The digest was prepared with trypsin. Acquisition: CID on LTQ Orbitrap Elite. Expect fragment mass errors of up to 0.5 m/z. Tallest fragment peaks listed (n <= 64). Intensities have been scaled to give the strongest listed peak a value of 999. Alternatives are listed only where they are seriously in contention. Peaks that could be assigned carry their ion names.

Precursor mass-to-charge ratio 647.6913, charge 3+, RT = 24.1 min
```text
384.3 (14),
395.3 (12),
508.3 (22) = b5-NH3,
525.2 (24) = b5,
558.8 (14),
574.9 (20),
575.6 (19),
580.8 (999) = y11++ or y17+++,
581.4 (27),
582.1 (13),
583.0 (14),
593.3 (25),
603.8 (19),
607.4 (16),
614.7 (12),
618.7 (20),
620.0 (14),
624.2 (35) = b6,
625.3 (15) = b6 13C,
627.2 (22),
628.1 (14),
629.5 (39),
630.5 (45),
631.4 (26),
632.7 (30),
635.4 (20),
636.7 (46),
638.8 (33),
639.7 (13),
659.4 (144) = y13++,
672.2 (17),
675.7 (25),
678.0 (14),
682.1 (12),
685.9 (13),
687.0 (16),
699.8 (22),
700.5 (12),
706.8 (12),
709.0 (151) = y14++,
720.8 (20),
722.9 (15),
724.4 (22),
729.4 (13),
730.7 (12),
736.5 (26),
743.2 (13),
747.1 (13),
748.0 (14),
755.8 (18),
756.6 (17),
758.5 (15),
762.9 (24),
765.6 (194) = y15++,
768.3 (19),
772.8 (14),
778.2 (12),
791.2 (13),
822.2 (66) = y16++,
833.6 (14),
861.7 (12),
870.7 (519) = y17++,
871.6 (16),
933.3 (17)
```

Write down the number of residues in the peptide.
19 residues long.

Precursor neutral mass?
A neutral mass of 1940.052 Da follows from (m/z − 1.00728) × 3.

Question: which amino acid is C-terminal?
Lysine, K.

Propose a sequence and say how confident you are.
{"SNPILVGTVQEEVGSRGAK": 0.99}

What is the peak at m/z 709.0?
The ion y14++ gives the peak at m/z 709.0; it corresponds to the last 14 residues (VGTVQEEVGSRGAK), charge 2+.

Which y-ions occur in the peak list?
y13, y14, y15, y16 and y17.

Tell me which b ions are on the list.
b5 and b6.